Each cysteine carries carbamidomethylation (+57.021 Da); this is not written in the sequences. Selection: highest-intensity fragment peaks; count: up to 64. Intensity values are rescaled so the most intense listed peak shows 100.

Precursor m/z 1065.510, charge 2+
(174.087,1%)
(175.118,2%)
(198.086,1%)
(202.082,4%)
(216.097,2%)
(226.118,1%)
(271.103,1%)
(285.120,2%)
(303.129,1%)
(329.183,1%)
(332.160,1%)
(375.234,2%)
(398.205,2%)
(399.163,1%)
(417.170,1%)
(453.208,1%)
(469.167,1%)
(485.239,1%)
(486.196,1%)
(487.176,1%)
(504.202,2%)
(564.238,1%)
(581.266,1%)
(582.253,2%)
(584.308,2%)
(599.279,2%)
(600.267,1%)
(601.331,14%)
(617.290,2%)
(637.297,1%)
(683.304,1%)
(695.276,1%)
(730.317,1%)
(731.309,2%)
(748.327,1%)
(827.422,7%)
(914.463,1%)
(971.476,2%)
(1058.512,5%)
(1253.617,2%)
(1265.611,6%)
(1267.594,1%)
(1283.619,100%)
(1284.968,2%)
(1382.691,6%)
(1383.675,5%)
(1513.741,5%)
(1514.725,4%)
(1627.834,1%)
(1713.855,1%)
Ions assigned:
ion	m/z
y1	175.118
y3	375.234
y5	601.331
y7	827.422
y8	914.463
y9	971.476
y10	1058.512
y12	1283.619
y13	1382.691
y14	1513.741
y16	1713.855
b2	202.082
b4	417.170
b5	504.202
b6	617.290
b7	748.327
y5-NH3	584.308
y12-H2O	1265.611
b3-H2O	271.103
b4-H2O	399.163
b5-H2O	486.196
b5-NH3	487.176
b6-H2O	599.279
b6-NH3	600.267
b7-H2O	730.317
b7-NH3	731.309
a2	174.087
SQ-H2O internal	198.086
SQ internal	216.097
PQ internal	226.118
SSQ-H2O internal	285.120
SSQ internal	303.129
QSL internal	329.183
SLM internal	332.160
ID: NSSQSLMVPQSGSPEPESIR [very high]
PTMs: none; Molecular formula: C87H144N26O34S; Calculated mass: 2129.0059 Da; Matched intensity: 87%; Bond coverage: 13 of 19; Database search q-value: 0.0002; Residues whose order the peaks leave open: N1-S2, S3-Q4, P9-Q10, P14-E15, P16-E17, S18-I19

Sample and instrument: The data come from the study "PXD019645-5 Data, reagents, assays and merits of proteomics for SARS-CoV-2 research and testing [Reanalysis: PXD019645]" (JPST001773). The protease used was trypsin. Acquisition was done on Orbitrap Fusion Lumos.